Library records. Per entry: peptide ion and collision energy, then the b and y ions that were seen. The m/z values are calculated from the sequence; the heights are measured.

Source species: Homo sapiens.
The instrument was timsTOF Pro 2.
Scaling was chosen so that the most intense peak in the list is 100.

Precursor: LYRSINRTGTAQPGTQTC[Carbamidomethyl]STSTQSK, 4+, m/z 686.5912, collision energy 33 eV
500.224,53 = y9^2
531.296,100 = b9^2
617.339,50 = b11^2
651.331,22 = y6
681.368,58 = b12^2
738.363,20 = y7
758.405,11 = b14^2
808.929,48 = b15^2
872.958,44 = b16^2
898.393,53 = y8

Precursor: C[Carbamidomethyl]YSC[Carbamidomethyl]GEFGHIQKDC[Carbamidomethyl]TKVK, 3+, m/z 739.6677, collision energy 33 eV
324.101,46 = b2
374.276,26 = y3
411.133,26 = b3
439.742,42 = y7^2
560.313,36 = y9^2
571.164,24 = b4
606.234,38 = b10^2
628.843,37 = y10^2
635.354,24 = y5
657.353,19 = y11^2
730.888,35 = y12^2
734.311,46 = b12^2
750.381,28 = y6
791.824,34 = b13^2
795.409,16 = y13^2
823.920,100 = y14^2
878.476,37 = y7
903.935,54 = y15^2
947.451,77 = y16^2
1006.535,25 = y8
1028.983,37 = y17^2
1035.945,40 = b17^2
1119.619,29 = y9
1582.641,3 = b13

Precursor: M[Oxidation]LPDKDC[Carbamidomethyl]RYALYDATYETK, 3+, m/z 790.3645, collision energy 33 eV
261.127,65 = b2
473.206,47 = b4
690.326,58 = b11^2
712.351,36 = y6
716.328,63 = b6
827.378,100 = y7
827.383,93 = y13^2
829.371,73 = b13^2
1054.983,85 = y17^2
1061.466,39 = b17^2
1111.525,44 = y18^2

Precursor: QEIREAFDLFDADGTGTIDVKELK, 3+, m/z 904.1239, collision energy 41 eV
260.197,75 = y2
495.238,68 = b8^2
527.294,57 = b4
551.780,70 = b9^2
625.314,74 = b10^2
638.343,57 = y12^2
682.828,43 = b11^2
775.860,67 = b13^2
804.370,75 = b14^2
804.909,78 = y15^2
844.514,55 = y7
874.442,74 = b7
945.562,55 = y8
1002.583,25 = y9
1102.553,78 = b9
1226.087,100 = b22^2
1291.653,24 = y23^2
1346.716,35 = y13
1364.648,17 = b11

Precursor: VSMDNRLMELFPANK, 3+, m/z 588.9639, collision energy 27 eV
288.661,36 = y5^2
332.193,23 = y3
345.203,26 = y6^2
352.163,26 = b6^2
408.705,34 = b7^2
429.246,42 = y4
433.175,29 = b4
474.225,30 = b8^2
538.747,15 = b9^2
576.314,41 = y5
595.289,43 = b10^2
666.858,26 = y11^2
668.823,32 = b11^2
689.398,44 = y6
703.319,28 = b6
717.349,18 = b12^2
724.372,85 = y12^2
789.892,100 = y13^2
816.403,13 = b7
818.441,2 = y7
833.408,88 = y14^2
947.444,16 = b8
949.481,14 = y8
1062.565,15 = y9
1076.486,14 = b9
1189.570,6 = b10

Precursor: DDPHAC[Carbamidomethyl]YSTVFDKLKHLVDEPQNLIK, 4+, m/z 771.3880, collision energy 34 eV
465.173,67 = b4
487.324,53 = y4
536.210,54 = b5
573.730,56 = b10^2
653.362,56 = y11^2
696.241,36 = b6
712.435,47 = y6
773.951,100 = y13^2
841.478,71 = y7
859.304,31 = b7
889.414,28 = b15^2
895.512,38 = y15^2
956.505,93 = y8
969.046,98 = y16^2
1018.581,62 = y17^2
1047.384,57 = b9
1055.573,29 = y9
1146.452,48 = b10
1168.657,50 = y10
1298.610,7 = b22^2
1305.716,29 = y11

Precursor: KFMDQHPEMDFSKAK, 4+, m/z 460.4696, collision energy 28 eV
346.245,46 = y3
407.211,36 = b3
433.277,63 = y4
507.229,45 = b8^2
580.345,29 = y5
595.287,48 = y10^2
630.263,100 = b10^2
695.372,44 = y6
716.830,31 = y12^2
787.356,34 = b6
826.413,40 = y7
955.455,37 = y8
1052.508,24 = y9